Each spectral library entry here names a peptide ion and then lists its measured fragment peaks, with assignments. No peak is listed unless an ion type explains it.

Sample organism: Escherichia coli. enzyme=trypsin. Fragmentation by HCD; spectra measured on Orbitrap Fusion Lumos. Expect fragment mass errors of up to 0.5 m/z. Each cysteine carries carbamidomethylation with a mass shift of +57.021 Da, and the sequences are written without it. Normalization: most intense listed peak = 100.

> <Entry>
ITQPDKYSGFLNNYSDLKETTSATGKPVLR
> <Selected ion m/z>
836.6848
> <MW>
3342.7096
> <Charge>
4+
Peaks
(120.17, 15%) Imm-F
(136.08, 100%) Imm-Y
(175.14, 33%) y1+
(187.22, 24%) a2+
(197.15, 17%) b2-H2O+
(288.15, 17%) y2+
(325.19, 34%) b3-H2O+
(385.86, 16%) y7++
(484.36, 93%) y4+
(485.41, 23%) y4+ isotope
(630.40, 17%) y12++
(669.49, 26%) y6+
(770.52, 37%) y7+
(771.58, 21%) y7+ isotope
(841.58, 19%) y8+
(852.19, 23%) y16++
(928.51, 36%) y9+
(929.63, 15%) y9+ isotope
(933.71, 25%) y17++
(990.64, 21%) b9+ or y18++
(1029.68, 27%) y10+
(1030.72, 14%) y10+ isotope
(1038.77, 17%) y19-H2O++
(1047.89, 25%) y19++
(1130.73, 28%) y11+
(1131.77, 21%) y11+ isotope
(1137.71, 14%) b10+
(1259.79, 34%) y12+
//
Estimated confidence: firm

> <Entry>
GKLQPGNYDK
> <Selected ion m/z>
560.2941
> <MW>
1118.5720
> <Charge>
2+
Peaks
(129.18, 81%) y1-H2O+
(147.11, 23%) y1+
(169.17, 8%) b2-NH3+
(186.13, 43%) b2+
(244.10, 6%) y2-H2O+
(262.20, 9%) y2+
(281.33, 26%) b3-H2O+
(299.33, 19%) b3+
(410.24, 9%) b4-NH3+
(425.35, 7%) y3+
(427.24, 7%) b4+
(551.52, 14%) precursor-H2O++
(596.26, 10%) y5+
(675.32, 8%) y6-H2O+
(693.33, 100%) y6+
(694.35, 30%) y6+ isotope
(803.39, 14%) y7-H2O+
(804.35, 24%) y7-NH3+
(805.32, 7%) y7-NH3+ isotope
(934.51, 14%) y8+
(935.57, 8%) y8+ isotope
//
Estimated confidence: firm

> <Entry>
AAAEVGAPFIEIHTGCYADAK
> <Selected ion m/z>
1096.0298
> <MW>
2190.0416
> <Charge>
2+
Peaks
(115.07, 24%) a2+
(136.12, 48%) Imm-Y
(143.15, 82%) b2+
(147.19, 26%) y1+
(197.19, 27%) b3-NH3+
(200.16, 27%) y2-H2O+
(214.15, 100%) b3+
(218.16, 60%) y2+
(315.23, 45%) a4+ or y3-H2O+
(325.28, 35%) b4-H2O+
(333.22, 31%) y3+
(343.25, 87%) b4+
(471.26, 47%) a6+
(481.26, 40%) b6-H2O+
(499.25, 32%) b6+
(567.27, 24%) y5+
(570.24, 24%) b7+
(727.37, 27%) y6+
(784.40, 51%) y7+
(811.71, 28%) y14++
(885.42, 64%) y8+
(886.43, 39%) y8+ isotope
(1022.49, 78%) y9+
(1023.48, 51%) y9+ isotope
(1135.74, 32%) y10+
(1136.68, 28%) y10+ isotope
(1621.95, 30%) y14+
//
Estimated confidence: firm